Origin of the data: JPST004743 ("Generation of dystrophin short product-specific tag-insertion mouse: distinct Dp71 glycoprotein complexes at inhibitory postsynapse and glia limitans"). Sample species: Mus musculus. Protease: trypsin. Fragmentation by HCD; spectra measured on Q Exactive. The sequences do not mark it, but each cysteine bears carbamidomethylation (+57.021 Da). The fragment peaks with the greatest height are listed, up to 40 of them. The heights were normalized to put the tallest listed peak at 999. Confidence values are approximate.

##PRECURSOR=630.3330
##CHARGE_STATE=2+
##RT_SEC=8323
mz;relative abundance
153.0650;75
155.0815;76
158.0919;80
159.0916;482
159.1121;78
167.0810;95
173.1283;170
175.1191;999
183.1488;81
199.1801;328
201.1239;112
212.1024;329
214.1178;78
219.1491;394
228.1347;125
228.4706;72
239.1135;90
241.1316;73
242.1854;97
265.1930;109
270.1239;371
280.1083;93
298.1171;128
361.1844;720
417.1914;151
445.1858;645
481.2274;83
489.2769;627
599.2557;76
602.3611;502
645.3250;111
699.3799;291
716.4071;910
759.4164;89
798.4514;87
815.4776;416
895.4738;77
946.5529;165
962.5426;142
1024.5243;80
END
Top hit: [-17.0265]-QWFVNLKGER, probability 99%
Monoisotopic mass: 1258.6459 Da
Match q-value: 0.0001
Protein match: PAX3- and PAX7-binding protein 1 (Paxbp1, P58501)
Residues: 837-846
Species: Mus musculus
Residues whose order the peaks leave open: Q1-W2, G8-E9
Assigned peaks: y1 = 175.1191; y3 = 361.1844; y4 = 489.2769; y5 = 602.3611; y6 = 716.4071; y7 = 815.4776; y8 = 962.5426; b2 = 298.1171; b3 = 445.1858; y1-NH3 = 158.0919; y6-NH3 = 699.3799; y7-NH3 = 798.4514; b2-H2O = 280.1083; a2 = 270.1239; a3 = 417.1914; int VN = 214.1178; int NL = 228.1347; int LK = 242.1854; W immonium = 159.0916